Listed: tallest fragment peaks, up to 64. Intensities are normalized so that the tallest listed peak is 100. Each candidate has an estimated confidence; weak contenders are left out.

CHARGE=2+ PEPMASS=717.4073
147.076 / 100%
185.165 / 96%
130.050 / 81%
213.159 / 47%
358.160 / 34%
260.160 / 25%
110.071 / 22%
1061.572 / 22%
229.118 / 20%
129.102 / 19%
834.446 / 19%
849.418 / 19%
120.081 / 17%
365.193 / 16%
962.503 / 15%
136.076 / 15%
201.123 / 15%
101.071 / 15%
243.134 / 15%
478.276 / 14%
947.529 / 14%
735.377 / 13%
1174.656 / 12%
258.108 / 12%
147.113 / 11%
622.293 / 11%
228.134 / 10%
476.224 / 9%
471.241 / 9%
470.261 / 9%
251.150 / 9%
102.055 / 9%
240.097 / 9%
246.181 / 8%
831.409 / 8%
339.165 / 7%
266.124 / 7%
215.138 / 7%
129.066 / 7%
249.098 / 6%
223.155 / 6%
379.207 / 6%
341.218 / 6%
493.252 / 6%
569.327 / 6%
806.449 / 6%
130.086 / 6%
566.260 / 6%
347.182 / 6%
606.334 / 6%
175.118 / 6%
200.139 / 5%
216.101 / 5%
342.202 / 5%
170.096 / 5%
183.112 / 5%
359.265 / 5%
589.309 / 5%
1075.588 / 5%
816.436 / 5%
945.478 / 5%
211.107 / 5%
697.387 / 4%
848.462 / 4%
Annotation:
Imm-Q	101.071
Imm-E	102.055
Imm-H	110.071
y1-H2O	129.066
y1-NH3	130.050
y1	147.076
a2	185.165
int QV-CO	200.139
b2	213.159
int HI-CO	223.155
int QV	228.134
int EQ-H2O	240.097
y2-NH3	243.134
int HI	251.150
int EQ	258.108
y2	260.160
int QH	266.124
int INL	341.218
b3	342.202
int VQH	365.193
int QHI	379.207
b4	470.261
int VQHI	478.276
int QVQH	493.252
b5	569.327
b6	697.387
a7	806.449
b7-H2O	816.436
b7	834.446
y7-NH3	848.462
b8	947.529
b9	1061.572
y9-NH3	1075.588
b10	1174.656
Top hit: VIEQVQHINLLQ - 0.99
Mods: none; Formula: C64H108N18O19; Theoretical neutral mass: 1432.8038 Da; Explained intensity: 67%; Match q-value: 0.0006; Source protein: Fibrinogen alpha chain (FGA, A0A3Q2HTG2); Protein's organism: Equus caballus; Termini: one end was not made by the enzyme; Residues whose order the peaks leave open: V1-I2

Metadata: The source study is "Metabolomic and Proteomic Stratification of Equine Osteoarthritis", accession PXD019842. The sample was taken from Equus caballus. Sample conditions: material: synovial fluid; extract: ProteoMiner depleted. Cleavage enzyme: trypsin. The peptides were measured on Q Exactive.